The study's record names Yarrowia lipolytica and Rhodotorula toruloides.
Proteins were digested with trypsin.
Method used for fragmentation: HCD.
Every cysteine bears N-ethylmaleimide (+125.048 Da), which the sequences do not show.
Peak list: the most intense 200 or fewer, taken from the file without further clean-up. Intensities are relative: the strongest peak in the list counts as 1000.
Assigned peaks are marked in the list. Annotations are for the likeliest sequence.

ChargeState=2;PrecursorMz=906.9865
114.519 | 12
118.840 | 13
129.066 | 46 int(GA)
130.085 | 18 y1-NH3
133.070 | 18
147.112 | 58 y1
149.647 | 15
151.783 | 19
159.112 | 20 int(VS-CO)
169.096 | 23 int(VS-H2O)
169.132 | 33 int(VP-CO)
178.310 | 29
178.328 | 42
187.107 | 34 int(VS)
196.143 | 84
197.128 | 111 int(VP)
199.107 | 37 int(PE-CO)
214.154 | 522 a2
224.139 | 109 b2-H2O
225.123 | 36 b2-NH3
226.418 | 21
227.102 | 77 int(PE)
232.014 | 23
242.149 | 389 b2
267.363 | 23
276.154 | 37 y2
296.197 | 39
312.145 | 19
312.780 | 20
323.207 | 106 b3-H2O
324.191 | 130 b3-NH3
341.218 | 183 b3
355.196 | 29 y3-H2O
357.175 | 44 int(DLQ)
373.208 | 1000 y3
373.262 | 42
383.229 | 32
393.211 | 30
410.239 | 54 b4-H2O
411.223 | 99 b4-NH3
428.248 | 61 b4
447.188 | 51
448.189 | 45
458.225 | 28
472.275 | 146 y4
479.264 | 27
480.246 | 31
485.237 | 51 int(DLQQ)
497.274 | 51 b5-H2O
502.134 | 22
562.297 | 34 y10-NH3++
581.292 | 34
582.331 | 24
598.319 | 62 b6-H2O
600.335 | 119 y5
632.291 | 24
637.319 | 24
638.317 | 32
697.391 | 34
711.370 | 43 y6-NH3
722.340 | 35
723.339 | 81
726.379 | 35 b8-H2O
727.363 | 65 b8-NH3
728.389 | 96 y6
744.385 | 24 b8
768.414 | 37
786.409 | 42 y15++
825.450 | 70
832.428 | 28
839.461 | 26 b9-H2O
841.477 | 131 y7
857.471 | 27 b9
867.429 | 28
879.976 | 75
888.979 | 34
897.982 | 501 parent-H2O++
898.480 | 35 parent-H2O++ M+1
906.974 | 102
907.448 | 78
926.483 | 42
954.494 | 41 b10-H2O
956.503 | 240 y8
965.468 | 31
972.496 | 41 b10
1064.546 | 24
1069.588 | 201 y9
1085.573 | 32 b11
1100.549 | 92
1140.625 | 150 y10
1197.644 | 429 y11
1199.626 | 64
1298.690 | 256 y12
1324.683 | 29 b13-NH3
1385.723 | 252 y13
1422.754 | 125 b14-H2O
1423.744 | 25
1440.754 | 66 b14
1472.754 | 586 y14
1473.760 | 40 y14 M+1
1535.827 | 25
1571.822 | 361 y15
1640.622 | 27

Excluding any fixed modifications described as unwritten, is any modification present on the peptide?
No reportable modification.

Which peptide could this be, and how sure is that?
QIVSSTGALDLQQVPEK
Match probability: 0.99
Also possible: none

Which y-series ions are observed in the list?
y1, y2, y3, y4, y5, y6, y7, y8, y9, y10, y11, y12, y13, y14 and y15.

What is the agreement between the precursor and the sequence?
Calc. m/z 906.9887, error -2.5 ppm.